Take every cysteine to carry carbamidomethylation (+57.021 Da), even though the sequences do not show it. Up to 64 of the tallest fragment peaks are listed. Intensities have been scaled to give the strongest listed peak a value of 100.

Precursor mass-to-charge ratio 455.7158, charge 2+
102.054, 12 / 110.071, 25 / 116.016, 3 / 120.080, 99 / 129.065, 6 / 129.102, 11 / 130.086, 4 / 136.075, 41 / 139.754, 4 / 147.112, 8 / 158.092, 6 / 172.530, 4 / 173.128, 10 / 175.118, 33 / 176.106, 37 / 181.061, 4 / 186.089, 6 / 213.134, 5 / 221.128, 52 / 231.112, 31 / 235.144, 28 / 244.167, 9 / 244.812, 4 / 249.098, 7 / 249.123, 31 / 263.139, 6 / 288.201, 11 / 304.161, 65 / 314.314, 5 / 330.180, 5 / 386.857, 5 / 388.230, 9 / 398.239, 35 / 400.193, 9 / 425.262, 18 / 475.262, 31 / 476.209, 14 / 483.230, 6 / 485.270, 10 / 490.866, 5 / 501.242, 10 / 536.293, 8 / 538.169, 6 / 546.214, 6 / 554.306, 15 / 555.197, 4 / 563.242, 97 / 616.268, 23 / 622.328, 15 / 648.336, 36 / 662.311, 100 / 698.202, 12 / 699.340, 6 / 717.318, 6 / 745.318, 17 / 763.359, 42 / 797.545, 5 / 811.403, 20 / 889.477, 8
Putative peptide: FTVSGDER (99%)
Modified residues: none | Chemical formula: C38H59N11O15 | Precursor mass error: -2.4 ppm | Share of listed intensity explained: 52% | Cleavages seen: 6 of 7 | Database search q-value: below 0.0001 | Protein match: N-acylethanolamine-hydrolyzing acid amidase (NAAA, Q02083) | Protein positions: 189-196 | Measured neutral mass: 909.417 Da
Identified fragments:
175.118,y(1)
304.161,y(2)
476.209,y(4)
563.242,y(5)
662.311,y(6)
763.359,y(7)
249.123,b(2)
158.092,y(1)-NH3
546.214,y(5)-NH3
231.112,b(2)-H2O
330.180,b(3)-H2O
221.128,a(2)
102.054,Imm-E
120.080,Imm-F

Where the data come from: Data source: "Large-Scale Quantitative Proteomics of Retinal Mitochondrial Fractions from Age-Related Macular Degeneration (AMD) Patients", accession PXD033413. Sample: Homo sapiens. Conditions of this sample: material: retinal pigment epithelium, organelle-enriched fraction; clinical group: early AMD (Minnesota Grading System stage 2). Proteolysis: trypsin. The instrument was Orbitrap Fusion Lumos.